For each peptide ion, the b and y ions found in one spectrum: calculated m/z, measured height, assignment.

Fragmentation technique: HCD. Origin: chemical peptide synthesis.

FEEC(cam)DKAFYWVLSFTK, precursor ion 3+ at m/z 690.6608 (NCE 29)
147.113 15 y1
248.160 28 y2
277.118 50 b2
395.229 23 y3
406.161 9 b3
440.750 6 y7²⁺
482.261 54 y4
514.213 4 b8²⁺
522.282 3 y8²⁺
566.192 4 b4
595.345 100 y5
681.218 4 b5
688.784 16 b10²⁺
694.413 91 y6
738.319 4 b11²⁺
752.895 5 y12²⁺
809.313 7 b6
832.911 13 y13²⁺
880.351 12 b7
880.493 55 y7
897.432 53 y14²⁺
961.953 18 y15²⁺
962.435 26 b15²⁺
1027.419 33 b8
1043.556 20 y8
1190.482 34 b9
1261.662 11 y10
1376.562 8 b10

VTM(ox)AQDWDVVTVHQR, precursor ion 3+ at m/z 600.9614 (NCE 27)
175.119 9 y1
201.123 35 b2
220.622 3 y3²⁺
270.156 4 y4²⁺
303.178 13 y2
320.680 13 y5²⁺
348.159 8 b3
370.214 10 y6²⁺
419.196 14 b4
419.748 20 y7²⁺
440.236 33 y3
477.262 6 y8²⁺
539.305 19 y4
547.254 6 b5
570.301 16 y9²⁺
627.815 26 y10²⁺
640.353 68 y5
662.281 5 b6
691.844 33 y11²⁺
727.363 100 y12²⁺
739.421 44 y6
800.880 93 y13²⁺
838.489 11 y7
851.404 22 y14²⁺
963.388 16 b8
1062.456 7 b9
1139.596 7 y9
1254.623 7 y10

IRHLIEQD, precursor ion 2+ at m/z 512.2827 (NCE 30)
134.045 8 y1
260.671 10 b4²⁺
262.103 34 y2
270.192 16 b2
317.213 16 b5²⁺
381.735 43 b6²⁺
391.146 9 y3
407.251 18 b3
445.764 64 b7²⁺
520.335 65 b4
633.419 100 b5
754.373 9 y6
762.462 69 b6
890.521 4 b7
910.474 3 y7